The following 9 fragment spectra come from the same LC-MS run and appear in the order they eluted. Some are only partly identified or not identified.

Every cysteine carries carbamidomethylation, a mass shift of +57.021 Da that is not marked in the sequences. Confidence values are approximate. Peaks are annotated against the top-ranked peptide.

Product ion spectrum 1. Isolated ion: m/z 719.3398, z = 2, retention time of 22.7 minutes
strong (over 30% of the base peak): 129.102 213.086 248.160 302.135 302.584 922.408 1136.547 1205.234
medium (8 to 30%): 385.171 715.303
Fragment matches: y2 at 248.160, y8 at 922.408, y10 at 1136.547, b3 at 302.135, y1-H2O at 129.102, b2-H2O at 213.086, b4-H2O at 385.171
Peptide: [Acetyl]-STATLSKDDNDTK
Reliability: 90%
Could also be: none

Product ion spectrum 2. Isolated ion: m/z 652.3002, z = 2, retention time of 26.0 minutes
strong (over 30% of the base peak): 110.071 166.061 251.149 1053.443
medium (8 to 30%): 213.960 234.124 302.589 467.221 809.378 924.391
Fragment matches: y3 at 467.221, y7 at 809.378, y8 at 924.391, y9 at 1053.443, b2 at 251.149, Imm-H at 110.071
Peptide: IHEDGAVDEYR
Reliability: 90%
Could also be: none

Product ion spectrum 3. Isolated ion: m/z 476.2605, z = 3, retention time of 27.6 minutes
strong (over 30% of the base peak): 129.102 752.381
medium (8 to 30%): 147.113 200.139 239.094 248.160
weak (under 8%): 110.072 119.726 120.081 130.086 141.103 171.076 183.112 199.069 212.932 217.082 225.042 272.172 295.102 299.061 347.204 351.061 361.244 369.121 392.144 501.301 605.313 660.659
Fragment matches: no ion series assigned
Peptide: unknown

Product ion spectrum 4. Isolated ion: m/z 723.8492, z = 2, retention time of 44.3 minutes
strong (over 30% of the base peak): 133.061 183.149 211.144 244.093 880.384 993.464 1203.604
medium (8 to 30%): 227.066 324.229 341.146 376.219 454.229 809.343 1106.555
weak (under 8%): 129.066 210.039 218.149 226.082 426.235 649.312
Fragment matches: y2 at 218.149, y4 at 376.219, y7 at 649.312, y8 at 809.343, y9 at 880.384, y10 at 993.464, y11 at 1106.555, y12 at 1203.604, b2 at 244.093, b3 at 341.146, b4 at 454.229, b2-H2O at 226.082, b2-NH3 at 227.066, a4 at 426.235, internal PL-CO at 183.149, internal PL at 211.144, internal PLI at 324.229
Peptide: DQPLIACSADGTAK
Reliability: 99%
Could also be: none

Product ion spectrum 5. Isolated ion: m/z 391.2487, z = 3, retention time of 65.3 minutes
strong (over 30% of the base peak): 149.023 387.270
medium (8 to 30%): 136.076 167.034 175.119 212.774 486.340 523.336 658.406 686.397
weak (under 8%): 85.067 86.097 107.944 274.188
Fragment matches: y1 at 175.119, y2 at 274.188, y3 at 387.270, y4 at 486.340, b5 at 523.336, b6 at 686.397, a6 at 658.406, Imm-L/I at 86.097, Imm-Y at 136.076
Peptide: VRIPGYVLVR
Reliability: 99%
Could also be: none

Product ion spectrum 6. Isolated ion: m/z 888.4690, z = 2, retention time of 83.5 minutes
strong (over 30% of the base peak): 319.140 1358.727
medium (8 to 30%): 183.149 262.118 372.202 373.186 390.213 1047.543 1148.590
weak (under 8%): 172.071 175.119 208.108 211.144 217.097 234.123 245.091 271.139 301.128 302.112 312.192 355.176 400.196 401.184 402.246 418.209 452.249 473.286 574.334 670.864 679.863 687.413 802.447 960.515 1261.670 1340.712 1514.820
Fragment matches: y1 at 175.119, y3 at 402.246, y4 at 473.286, y5 at 574.334, y6 at 687.413, y7 at 802.447, y9 at 960.515, y10 at 1047.543, y11 at 1148.590, y12 at 1261.670, y13 at 1358.727, y13²⁺ at 679.863, y15 at 1514.820, b2 at 262.118, b3 at 319.140, b4 at 418.209, y13-H2O at 1340.712, y13-H2O²⁺ at 670.864, b2-NH3 at 245.091, b3-H2O at 301.128, b3-NH3 at 302.112, b4-H2O at 400.196, b4-NH3 at 401.184, a2 at 234.123, a4 at 390.213, internal NG at 172.071, internal PI-CO at 183.149, internal PI at 211.144, internal NGV at 271.139, internal PIT at 312.192
Peptide: FNGVPITSASDLTAQVR
Reliability: 99%
Could also be: none

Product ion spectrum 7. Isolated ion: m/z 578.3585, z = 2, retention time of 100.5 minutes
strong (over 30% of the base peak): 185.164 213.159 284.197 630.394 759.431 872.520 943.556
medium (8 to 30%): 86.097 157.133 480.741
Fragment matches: y6 at 630.394, y7 at 759.431, y8 at 872.520, y9 at 943.556, b2 at 213.159, b3 at 284.197, a2 at 185.164, Imm-L/I at 86.097
Peptide: VLAIEILTGAR
Reliability: 90%
Could also be: none

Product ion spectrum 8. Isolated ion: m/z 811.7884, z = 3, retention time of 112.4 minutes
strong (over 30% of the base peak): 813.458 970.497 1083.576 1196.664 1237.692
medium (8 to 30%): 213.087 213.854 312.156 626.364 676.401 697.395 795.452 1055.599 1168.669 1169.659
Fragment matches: y6 at 676.401, y7 at 813.458, y11 at 1237.692, b6 at 626.364, b7 at 697.395, b10 at 970.497, b11 at 1083.576, b12 at 1196.664, y7-H2O at 795.452, a12 at 1168.669, internal PD at 213.087, internal PDV at 312.156
Peptide: RGGELLAESGILPDVLHTSLLSR
Reliability: 90%
Could also be: none

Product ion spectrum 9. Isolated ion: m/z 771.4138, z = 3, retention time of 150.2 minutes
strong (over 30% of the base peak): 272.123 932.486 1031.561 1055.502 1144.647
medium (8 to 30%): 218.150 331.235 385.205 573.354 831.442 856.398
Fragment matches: y2 at 218.150, y3 at 331.235, y5 at 573.354, y7 at 831.442, y8 at 932.486, y9 at 1031.561, y10 at 1144.647, b3 at 272.123, b4 at 385.205, b8 at 856.398, b10 at 1055.502
Peptide: AAEIQDDLAQILVTEEEILAK
Reliability: 99%
Could also be: none

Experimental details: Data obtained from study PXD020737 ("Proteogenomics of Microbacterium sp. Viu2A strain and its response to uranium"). Sample species: Microbacterium sp. Experimental condition: strain: Viu2A. Digest: trypsin. Spectra from Q Exactive HF.